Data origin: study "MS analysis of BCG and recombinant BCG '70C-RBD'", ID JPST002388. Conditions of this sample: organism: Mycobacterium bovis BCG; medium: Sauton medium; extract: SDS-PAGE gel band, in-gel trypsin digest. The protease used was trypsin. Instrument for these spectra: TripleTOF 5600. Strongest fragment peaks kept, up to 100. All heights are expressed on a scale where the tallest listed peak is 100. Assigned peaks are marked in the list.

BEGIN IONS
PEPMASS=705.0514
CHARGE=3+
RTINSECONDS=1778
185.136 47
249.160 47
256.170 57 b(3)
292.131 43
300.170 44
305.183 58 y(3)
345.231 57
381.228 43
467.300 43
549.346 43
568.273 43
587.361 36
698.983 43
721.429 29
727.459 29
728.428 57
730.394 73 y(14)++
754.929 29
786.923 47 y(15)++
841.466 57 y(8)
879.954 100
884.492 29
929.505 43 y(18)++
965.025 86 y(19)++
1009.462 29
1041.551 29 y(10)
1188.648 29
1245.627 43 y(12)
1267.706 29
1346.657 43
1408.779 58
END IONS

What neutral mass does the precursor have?
By the relation M = (m/z − 1.00728) × 3, M is 2112.132 Da.

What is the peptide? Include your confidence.
IAAVDALITGFAEHATQVGTK
Estimated confidence: almost certain